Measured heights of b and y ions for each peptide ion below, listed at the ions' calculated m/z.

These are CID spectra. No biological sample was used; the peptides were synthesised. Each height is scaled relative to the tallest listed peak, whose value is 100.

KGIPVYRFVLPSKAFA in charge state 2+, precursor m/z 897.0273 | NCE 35
299.208 3 b3
436.255 3 y4
495.329 2 b5
523.287 2 y5
530.819 11 b9^2
587.361 1 b10^2
620.340 34 y6
635.887 2 b11^2
658.392 2 b6
679.403 4 b12^2
733.424 12 y7
743.451 26 b13^2
747.927 22 y13^2
778.969 70 b14^2
804.469 2 y14^2
814.493 4 b7
832.493 2 y8
832.980 15 y15^2
852.503 100 b15^2
961.562 3 b8
979.561 2 y9
1060.630 26 b9
1135.662 3 y10
1173.714 95 b10
1270.767 2 b11
1298.726 4 y11
1357.799 4 b12
1397.794 1 y12
1485.894 2 b13
1494.847 21 y13

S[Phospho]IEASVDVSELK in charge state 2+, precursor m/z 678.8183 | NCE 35
260.197 28 y2
281.090 13 b2
389.239 32 y3
395.221 2 y7^2
410.132 39 b3
474.256 12 y9^2
476.271 59 y4
481.169 28 b4
538.777 33 y10^2
568.201 12 b5
575.340 64 y5
595.319 14 y11^2
667.270 29 b6
690.367 100 y6
782.297 8 b7
789.435 55 y7
876.467 94 y8
881.365 9 b8
947.504 78 y9
968.397 5 b9
1076.547 42 y10
1097.440 12 b10
1189.631 2 y11
1210.524 14 b11

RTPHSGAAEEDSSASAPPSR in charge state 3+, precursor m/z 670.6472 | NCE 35
228.632 2 y4^2
258.156 1 b2
343.185 1 y7^2
354.183 2 b7^2
359.204 4 y3
389.701 3 b8^2
454.223 10 b9^2
456.257 100 y4
492.268 3 b4
518.744 10 b10^2
527.294 22 y5
552.252 2 y11^2
576.257 17 b11^2
579.300 3 b5
614.326 34 y6
619.773 20 b12^2
636.321 2 b6
663.289 14 b13^2
685.363 12 y7
687.810 2 y14^2
698.808 17 b14^2
707.358 2 b7
742.324 31 b15^2
759.837 5 y16^2
772.395 9 y8
777.843 49 b16^2
778.395 75 b8
826.369 3 b17^2
859.427 8 y9
876.893 3 y18^2
907.438 2 b9
918.411 3 b19^2
974.454 5 y10
1036.481 1 b10
1103.496 3 y11
1151.508 1 b11
1232.539 1 y12
1396.609 1 b14

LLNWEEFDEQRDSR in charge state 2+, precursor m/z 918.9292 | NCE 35
262.151 13 y2
341.218 2 b3
377.178 4 y3
526.741 2 y8^2
527.298 3 b4
533.279 1 y4
591.263 3 y9^2
655.784 2 y10^2
656.340 3 b5
661.338 14 y5
730.844 4 b11^2
748.824 4 y11^2
785.383 5 b6
788.357 1 b12^2
790.380 52 y6
805.845 6 y12^2
831.873 1 b13^2
862.387 2 y13^2
905.407 3 y7
932.451 2 b7
1047.478 11 b8
1052.476 6 y8
1181.518 3 y9
1310.561 2 y10
1460.680 3 b11
1575.707 100 b12
1662.740 4 b13

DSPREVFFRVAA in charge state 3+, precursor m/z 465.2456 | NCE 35
161.092 1 y2
203.066 15 b2
260.160 1 y3
282.169 6 y5^2
342.669 27 b6^2
355.703 34 y6^2
416.262 28 y4
456.220 3 b4
489.738 3 b8^2
547.809 1 y9^2
563.330 43 y5
567.788 6 b9^2
585.263 3 b5
596.335 100 y10^2
617.322 13 b10^2
652.841 40 b11^2
684.331 11 b6
710.398 38 y6
831.400 2 b7

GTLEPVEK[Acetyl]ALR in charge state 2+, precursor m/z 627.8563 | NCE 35
272.160 3 b3
288.203 5 y2
359.240 4 y3
401.203 20 b4
427.758 19 y7^2
492.280 6 y8^2
498.256 2 b5
529.346 5 y4
540.800 1 b10^2
548.822 11 y9^2
597.324 6 b6
599.346 20 y10^2
658.388 5 y5
726.367 2 b7
757.457 3 y6
854.509 100 y7
896.472 3 b8
967.509 3 b9
983.552 9 y8
1080.594 8 b10
1096.636 3 y9

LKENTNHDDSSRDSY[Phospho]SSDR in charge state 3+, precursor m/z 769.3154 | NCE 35
242.186 5 b2
290.146 2 y2
371.229 11 b3
464.210 1 y4
485.272 2 b4
533.203 3 y8^2
576.719 6 y9^2
586.320 2 b5
620.236 100 y10^2
621.273 9 b11^2
677.749 64 y11^2
699.324 22 b12^2
700.362 9 b6
707.240 3 y5
735.262 24 y12^2
756.837 9 b13^2
794.272 22 y6
803.792 25 y13^2
837.421 7 b7
860.813 13 y14^2
909.299 8 y7
911.337 24 y15^2
921.868 2 b15^2
952.448 31 b8
965.384 2 b16^2
968.359 46 y16^2
1008.900 10 b17^2
1032.880 57 y17^2
1065.400 3 y8
1066.414 70 b18^2
1067.475 43 b9
1096.927 1 y18^2
1154.507 3 b10
1239.464 9 y10
1241.539 2 b11
1354.491 3 y11

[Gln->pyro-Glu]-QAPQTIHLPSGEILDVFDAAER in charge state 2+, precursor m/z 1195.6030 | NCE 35
446.236 12 y4
509.235 4 b5
561.263 2 y5
622.320 2 b6
708.331 4 y6
759.378 48 b7
807.400 20 y7
872.462 38 b8
884.947 11 y16^2
922.427 6 y8
941.489 2 y17^2
992.013 3 y18^2
1035.510 5 y9
1056.547 1 b10
1104.568 10 y20^2
1108.547 1 b21^2
1148.595 5 y10
1242.611 2 b12
1277.637 1 y11
1334.659 4 y12
1355.695 3 b13
1421.691 3 y13
1468.779 2 b14
1518.743 100 y14
1583.806 9 b15
1631.828 15 y15
1682.875 2 b16
1768.886 13 y16
1829.943 1 b17
1944.970 6 b18

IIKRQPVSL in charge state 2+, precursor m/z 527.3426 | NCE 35
219.134 12 y2
227.175 18 b2
355.270 1 b3
414.259 60 y7^2
415.255 12 y4
418.279 57 b7^2
461.795 73 b8^2
470.801 100 y8^2
511.371 28 b4
543.314 5 y5
639.430 20 b5
699.415 20 y6
827.510 54 y7
835.551 15 b7
922.583 4 b8
940.594 5 y8

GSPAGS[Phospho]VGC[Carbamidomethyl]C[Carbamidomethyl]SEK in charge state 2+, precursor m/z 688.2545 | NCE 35
313.151 3 b4
363.187 2 y3
370.172 1 b5
523.218 3 y4
537.170 1 b6
567.701 55 y10^2
616.228 100 y11^2
636.239 2 b7
659.744 6 y12^2
740.270 19 y6
839.339 5 y7
1006.337 3 y8
1063.358 5 y9
1134.396 2 y10
1229.396 1 b12

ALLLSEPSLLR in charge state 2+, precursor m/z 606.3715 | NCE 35
185.128 6 b2
288.203 3 y2
298.213 35 b3
401.287 2 y3
411.297 25 b4
457.769 2 y8^2
488.319 2 y4
498.329 14 b5
514.311 45 y9^2
585.372 82 y5
627.371 31 b6
714.414 32 y6
801.446 100 y7
914.531 39 y8
924.540 2 b9
1027.615 10 y9
1037.624 3 b10